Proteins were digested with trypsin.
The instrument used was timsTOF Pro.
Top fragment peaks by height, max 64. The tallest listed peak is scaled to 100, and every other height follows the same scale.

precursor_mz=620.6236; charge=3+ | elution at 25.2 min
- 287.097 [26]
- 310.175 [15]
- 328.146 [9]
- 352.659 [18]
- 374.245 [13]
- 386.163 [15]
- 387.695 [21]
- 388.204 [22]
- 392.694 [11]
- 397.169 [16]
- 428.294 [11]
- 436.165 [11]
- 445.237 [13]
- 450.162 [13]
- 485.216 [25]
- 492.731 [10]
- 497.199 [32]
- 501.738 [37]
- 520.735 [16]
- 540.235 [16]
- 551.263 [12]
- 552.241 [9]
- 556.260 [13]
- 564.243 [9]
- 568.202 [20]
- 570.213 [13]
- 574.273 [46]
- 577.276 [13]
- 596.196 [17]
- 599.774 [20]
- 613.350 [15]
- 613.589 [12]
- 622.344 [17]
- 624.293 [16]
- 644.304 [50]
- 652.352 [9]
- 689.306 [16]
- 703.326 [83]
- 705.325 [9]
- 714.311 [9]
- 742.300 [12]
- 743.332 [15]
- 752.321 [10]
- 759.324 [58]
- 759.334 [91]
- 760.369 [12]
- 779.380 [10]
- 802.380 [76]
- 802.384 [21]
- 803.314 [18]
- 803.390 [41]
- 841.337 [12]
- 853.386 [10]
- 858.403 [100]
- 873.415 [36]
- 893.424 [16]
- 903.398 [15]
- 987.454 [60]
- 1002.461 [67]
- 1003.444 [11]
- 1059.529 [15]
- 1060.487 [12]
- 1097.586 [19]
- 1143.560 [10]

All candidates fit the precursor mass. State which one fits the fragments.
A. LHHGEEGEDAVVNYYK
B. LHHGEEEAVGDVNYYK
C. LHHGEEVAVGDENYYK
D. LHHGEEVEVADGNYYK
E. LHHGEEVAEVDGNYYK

Selected: E, LHHGEEVAEVDGNYYK. Compare the matched b and y ions: 5 for A, 9 for B, 8 for C, 9 for D and 14 for E.

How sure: 99%
Ion assignments:
ion	m/z
y2	310.175
y5	644.304
y6	759.334
y7	858.403
y8	987.454
b3	388.204
b4	445.237
b5	574.273
b6	703.326
b7	802.384
b8	873.415
b9	1002.461
b9 2+	501.738
b10 2+	551.263
y6-NH3	742.300
y8-H2O 2+	485.216
y9-H2O 2+	520.735
b5-H2O	556.260
b7-H2O 2+	392.694
b9-H2O 2+	492.731
b11-H2O 2+	599.774
internal-DGN	287.097
internal-DGNY	450.162